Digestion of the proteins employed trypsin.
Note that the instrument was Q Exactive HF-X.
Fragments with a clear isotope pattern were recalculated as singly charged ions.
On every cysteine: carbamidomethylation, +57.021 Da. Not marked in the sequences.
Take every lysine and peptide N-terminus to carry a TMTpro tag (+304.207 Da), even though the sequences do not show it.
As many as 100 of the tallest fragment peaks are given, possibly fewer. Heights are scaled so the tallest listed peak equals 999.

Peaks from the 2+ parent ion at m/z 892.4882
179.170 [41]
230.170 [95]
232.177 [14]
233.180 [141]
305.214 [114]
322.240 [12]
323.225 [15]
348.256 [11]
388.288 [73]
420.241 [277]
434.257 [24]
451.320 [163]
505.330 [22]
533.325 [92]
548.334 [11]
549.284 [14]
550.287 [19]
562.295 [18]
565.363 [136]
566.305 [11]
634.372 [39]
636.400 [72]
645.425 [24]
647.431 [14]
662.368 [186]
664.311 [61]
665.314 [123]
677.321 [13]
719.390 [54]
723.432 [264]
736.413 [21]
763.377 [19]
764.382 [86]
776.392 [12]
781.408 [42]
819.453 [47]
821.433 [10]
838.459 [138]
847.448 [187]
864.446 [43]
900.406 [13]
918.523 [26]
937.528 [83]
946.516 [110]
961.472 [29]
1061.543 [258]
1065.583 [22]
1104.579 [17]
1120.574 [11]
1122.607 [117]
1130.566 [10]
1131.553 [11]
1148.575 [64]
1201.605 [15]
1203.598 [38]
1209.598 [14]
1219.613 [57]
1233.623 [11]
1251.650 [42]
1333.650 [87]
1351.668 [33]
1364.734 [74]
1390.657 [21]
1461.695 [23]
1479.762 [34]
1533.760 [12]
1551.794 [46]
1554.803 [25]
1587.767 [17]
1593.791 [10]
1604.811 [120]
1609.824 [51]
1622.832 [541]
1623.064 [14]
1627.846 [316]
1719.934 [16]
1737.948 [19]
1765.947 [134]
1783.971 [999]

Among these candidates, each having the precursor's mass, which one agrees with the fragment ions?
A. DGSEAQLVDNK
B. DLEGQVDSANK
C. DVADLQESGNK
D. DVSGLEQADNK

DLEGQVDSANK, listed as B. The number of matched b and y ions is 8 for A, 20 for B, 8 for C and 7 for D.

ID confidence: 99%
Matched peaks: tag ion = 305.214, b(1) = 420.241, y(1) = 451.320, a(2) = 505.330, b(2) = 533.325, y(2)-NH3 = 548.334, y(2) = 565.363, a(3) = 634.372, y(3) = 636.400, b(3) = 662.368, b(4) = 719.390, y(4) = 723.432, a(5) = 819.453, y(5)-NH3 = 821.433, y(5) = 838.459, b(5) = 847.448, a(6) = 918.523, y(6) = 937.528, b(6) = 946.516, b(7) = 1061.543, y(7) = 1065.583, a(8) = 1120.574, y(8) = 1122.607, b(8)-H2O = 1130.566, b(8)-NH3 = 1131.553, b(8) = 1148.575, b(9)-H2O = 1201.605, b(9) = 1219.613, y(9) = 1251.650, b(10) = 1333.650, y(10) = 1364.734, precursor = 1783.971